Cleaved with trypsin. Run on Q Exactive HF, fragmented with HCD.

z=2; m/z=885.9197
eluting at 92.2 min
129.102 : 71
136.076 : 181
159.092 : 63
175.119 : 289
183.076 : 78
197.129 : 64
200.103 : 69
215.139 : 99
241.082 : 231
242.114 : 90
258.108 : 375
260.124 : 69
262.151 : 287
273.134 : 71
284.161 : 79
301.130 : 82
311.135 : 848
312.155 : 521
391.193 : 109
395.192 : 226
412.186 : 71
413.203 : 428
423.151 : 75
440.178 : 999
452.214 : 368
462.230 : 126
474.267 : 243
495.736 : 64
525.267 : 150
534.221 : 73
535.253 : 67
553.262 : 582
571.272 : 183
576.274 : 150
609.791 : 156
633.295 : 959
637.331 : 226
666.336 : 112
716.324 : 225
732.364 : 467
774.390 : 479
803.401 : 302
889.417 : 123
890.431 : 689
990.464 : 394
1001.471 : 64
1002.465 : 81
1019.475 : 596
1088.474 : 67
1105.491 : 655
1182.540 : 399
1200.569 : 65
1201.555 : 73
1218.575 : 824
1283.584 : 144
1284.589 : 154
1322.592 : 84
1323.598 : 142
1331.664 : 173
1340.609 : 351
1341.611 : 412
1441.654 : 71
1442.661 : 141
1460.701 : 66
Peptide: [Gln->pyro-Glu]-QAQEILDTDHYGLER
Chance of being right: 99%
Elemental formula: C76H115N21O28
Monoisotopic mass: 1769.8220 Da
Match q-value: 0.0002
Measured neutral mass: 1769.825 Da
Peak annotations: {"immonium Y": 136.076, "y1": 175.119, "b2": 183.076, "AQ internal": 200.103, "QE internal": 258.108, "HY-CO internal": 273.134, "HY internal": 301.130, "b3": 311.135, "b4-NH3": 423.151, "b4": 440.178, "y4": 474.267, "y8(2+)": 495.736, "a5": 525.267, "b5-H2O": 535.253, "b5": 553.262, "y10(2+)": 609.791, "y5": 637.331, "y6": 774.390, "y7": 889.417, "y8": 990.464, "y9-NH3": 1088.474, "y9": 1105.491, "y10-H2O": 1200.569, "y10-NH3": 1201.555, "y10": 1218.575, "y11": 1331.664, "y12": 1460.701}